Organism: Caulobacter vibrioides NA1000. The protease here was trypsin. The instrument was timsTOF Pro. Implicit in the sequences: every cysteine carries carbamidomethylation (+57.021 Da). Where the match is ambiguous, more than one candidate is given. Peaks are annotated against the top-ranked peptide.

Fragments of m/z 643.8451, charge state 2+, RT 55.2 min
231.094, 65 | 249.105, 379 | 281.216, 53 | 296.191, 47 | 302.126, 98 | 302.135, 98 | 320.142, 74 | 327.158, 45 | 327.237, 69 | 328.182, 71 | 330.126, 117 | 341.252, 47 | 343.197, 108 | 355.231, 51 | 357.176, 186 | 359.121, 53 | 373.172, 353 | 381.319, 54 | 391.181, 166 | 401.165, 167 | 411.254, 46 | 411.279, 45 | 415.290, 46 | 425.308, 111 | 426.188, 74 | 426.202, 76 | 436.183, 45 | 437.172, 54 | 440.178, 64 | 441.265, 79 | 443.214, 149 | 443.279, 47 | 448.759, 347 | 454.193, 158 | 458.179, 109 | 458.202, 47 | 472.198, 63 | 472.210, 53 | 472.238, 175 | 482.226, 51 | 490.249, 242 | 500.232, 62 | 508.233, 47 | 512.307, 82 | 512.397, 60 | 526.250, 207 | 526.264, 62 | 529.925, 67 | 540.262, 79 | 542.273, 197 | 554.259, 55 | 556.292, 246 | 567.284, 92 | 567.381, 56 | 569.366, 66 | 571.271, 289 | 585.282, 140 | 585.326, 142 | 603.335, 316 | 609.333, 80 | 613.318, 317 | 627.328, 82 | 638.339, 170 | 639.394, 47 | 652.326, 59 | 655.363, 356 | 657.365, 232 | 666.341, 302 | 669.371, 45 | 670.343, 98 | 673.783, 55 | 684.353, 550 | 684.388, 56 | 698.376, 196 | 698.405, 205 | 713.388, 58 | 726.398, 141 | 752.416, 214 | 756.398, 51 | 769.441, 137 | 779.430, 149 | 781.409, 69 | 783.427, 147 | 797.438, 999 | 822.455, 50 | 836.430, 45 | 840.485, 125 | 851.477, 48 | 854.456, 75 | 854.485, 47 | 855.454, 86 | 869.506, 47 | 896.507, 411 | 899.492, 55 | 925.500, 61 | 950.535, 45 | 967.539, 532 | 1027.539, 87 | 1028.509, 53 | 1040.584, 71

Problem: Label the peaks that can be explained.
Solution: {"y2-H2O+": 231.094, "y2+": 249.105, "y3-H2O+": 302.135, "y3+": 320.142, "DDV internal": 330.126, "VAAT internal": 343.197, "LVAA internal": 355.231, "b4+": 357.176, "y4-H2O+": 373.172, "y4+": 391.181, "GLDD internal": 401.165, "VLLV internal": 425.308, "LDDV internal": 443.214, "b5-H2O+": 454.193, "b5+": 472.198, "y5-H2O+": 472.238, "y5+": 490.249, "b6+": 571.271, "y6-H2O+": 585.326, "y6+": 603.335, "b7-H2O+": 666.341, "b7+": 684.353, "y7-H2O+": 698.405, "a8+": 769.441, "b8-H2O+": 779.430, "b8+": 797.438, "b9+": 896.507, "b10+": 967.539, "y10-H2O+": 1027.539}

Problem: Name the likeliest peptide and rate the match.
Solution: AGLDDVLLVAATE
Conf.: 99%

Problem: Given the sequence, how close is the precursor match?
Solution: Expected m/z 643.8456; deviation -0.7 ppm.

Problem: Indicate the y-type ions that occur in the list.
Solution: y2, y3, y4, y5 and y6.

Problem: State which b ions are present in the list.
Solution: b4, b5, b6, b7, b8, b9 and b10.

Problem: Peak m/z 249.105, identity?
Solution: m/z 249.105 = y2+; the last 2 residues (TE), charge 1+.